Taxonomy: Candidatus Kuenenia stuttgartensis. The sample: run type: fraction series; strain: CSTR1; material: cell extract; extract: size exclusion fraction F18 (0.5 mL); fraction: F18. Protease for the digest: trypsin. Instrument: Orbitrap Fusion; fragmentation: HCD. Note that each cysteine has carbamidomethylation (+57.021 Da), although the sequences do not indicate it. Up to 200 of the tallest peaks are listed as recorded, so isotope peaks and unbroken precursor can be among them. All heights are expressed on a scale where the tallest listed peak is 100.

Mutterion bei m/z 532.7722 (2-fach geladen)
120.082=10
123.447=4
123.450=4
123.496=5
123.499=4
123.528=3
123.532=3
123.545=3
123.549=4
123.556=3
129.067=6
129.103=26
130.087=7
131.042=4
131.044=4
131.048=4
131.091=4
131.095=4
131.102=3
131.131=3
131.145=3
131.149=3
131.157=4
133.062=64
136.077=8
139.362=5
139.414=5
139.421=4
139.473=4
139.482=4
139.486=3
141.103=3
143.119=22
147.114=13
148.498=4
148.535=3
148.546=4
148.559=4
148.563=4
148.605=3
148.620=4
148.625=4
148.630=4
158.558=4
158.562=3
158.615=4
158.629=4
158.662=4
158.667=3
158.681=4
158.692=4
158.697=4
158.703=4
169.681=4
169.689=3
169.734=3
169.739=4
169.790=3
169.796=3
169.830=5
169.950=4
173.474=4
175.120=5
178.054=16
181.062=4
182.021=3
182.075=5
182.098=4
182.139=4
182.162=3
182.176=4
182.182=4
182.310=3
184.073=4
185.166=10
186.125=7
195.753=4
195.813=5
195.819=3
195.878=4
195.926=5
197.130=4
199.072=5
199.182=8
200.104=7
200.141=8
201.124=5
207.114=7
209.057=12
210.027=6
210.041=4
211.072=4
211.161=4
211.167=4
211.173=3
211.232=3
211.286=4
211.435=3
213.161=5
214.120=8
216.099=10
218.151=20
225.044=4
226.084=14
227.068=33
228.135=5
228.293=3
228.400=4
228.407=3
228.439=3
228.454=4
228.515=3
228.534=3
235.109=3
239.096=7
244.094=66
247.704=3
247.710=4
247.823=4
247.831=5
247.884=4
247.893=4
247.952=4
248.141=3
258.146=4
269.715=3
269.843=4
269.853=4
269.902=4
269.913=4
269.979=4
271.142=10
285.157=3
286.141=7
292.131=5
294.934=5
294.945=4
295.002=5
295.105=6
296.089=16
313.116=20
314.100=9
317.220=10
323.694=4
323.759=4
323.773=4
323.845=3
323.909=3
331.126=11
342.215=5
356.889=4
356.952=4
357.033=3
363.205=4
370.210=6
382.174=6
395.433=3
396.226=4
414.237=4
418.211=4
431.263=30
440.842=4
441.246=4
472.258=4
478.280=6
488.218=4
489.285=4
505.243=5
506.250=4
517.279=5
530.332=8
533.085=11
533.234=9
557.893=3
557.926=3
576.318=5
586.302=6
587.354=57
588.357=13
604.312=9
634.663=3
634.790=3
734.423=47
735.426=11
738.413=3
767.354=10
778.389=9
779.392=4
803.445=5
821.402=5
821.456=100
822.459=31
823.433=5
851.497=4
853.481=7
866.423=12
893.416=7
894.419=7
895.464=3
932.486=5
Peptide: DQSFGVNVAK (prob. 0.99)
Mods: none | Formula: C46H73N13O16 | Error: +0.0 ppm | Intensity explained: 43% | Cleavages seen: 8 of 9 | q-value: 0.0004 | Protein: Putative CheW like chemotaxis response regulatory protein (cheV, Q1PYY0) | Protein positions: 24-33 | Species: Kuenenia stuttgartiensis | Observed mass: 1063.530 Da
Ions assigned:
120.082 → immonium F
129.103 → y1-H2O
130.087 → y1-NH3
147.114 → y1
186.125 → internal VN-CO
200.141 → y2-H2O
201.124 → y2-NH3
207.114 → internal SF-CO
214.120 → internal VN
216.099 → a2
218.151 → y2
226.084 → b2-H2O
227.068 → b2-NH3
235.109 → internal SF
244.094 → b2
271.142 → internal GVN
285.157 → internal NVA
292.131 → internal SFG
313.116 → b3-H2O
314.100 → b3-NH3
317.220 → y3
331.126 → b3
370.210 → internal GVNV
414.237 → y4-NH3
418.211 → internal FGVN
431.263 → y4
530.332 → y5
587.354 → y6
588.357 → y6 isotope
734.423 → y7
735.426 → y7 isotope
803.445 → y8-H2O
821.456 → y8
822.459 → y8 isotope
932.486 → y9-NH3